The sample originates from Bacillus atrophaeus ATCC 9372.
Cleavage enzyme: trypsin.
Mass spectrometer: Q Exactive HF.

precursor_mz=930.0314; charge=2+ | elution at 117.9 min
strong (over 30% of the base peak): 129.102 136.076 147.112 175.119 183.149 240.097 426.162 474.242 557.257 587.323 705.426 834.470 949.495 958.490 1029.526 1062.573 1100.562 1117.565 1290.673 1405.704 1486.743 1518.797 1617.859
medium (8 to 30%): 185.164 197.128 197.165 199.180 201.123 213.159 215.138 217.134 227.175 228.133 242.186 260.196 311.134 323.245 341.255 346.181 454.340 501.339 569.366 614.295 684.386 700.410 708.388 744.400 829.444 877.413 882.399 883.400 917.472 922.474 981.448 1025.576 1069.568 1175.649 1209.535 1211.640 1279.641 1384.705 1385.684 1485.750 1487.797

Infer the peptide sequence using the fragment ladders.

A precursor at m/z 930.0314 with charge 2+ means a neutral mass of 1858.048 Da.

y-ion ladder, read starting at the C-terminus, from H2O plus a proton (19.018):
y1 147.112: +128.094 = K
y2 260.196: +113.084 = L/I
y 501.339: +241.143 = a gap that fits L/I + Q (order open)
y 705.426: +204.087 = a gap that fits F + G (order open)
y 834.470: +129.044 = E
y 949.495: +115.025 = D
y 1062.573: +113.078 = L/I
y 1175.649: +113.076 = L/I
y 1290.673: +115.024 = D
y 1405.704: +115.031 = D
y 1518.797: +113.093 = L/I
y 1617.859: +99.062 = V
From the last y ion up to MH+: 241.20 = a gap that fits K + L/I (order open)

b ions read from the N-terminal end; the starting point is a proton (1.007):
b2 242.186: +241.179 = a gap that fits K + L/I (order open)
b3 341.255: +99.069 = V
b4 454.340: +113.085 = L/I
b5 569.366: +115.026 = D
b6 684.386: +115.020 = D
b 1025.576: +341.190 = a gap (residues unknown)
b 1211.640: +186.064 = a gap that fits W, or A + D, or E + G (order open)

The complement of y 705.426 lies 57.00 from b 1211.640: G
The complement of y 501.339 lies 147.08 from b 1211.640: F

Together the steps give [gap 241.179]VLDDLLDEGF[gap 241.143]LK, with each open stretch written as its mass. Each L may be isoleucine.

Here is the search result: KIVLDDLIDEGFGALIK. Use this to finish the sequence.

KI weighs 241.179, for the gap of 241.179.
GAL weighs 241.143, for the gap of 241.143.
Calculated mass 1858.045 Da; observed 1858.048 Da.

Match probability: 0.99
Identified fragments: y1-H2O 129.102, y1 147.112, b2 242.186, y2 260.196, b3-H2O 323.245, b3 341.255, b4 454.340, y5 501.339, b5 569.366, b6 684.386, y7 705.426, b13^2 708.388, y8 834.470, y9 949.495, b9 1025.576, y10 1062.573, y11 1175.649, b11 1211.640, y12 1290.673, y13 1405.704, y14 1518.797, y15 1617.859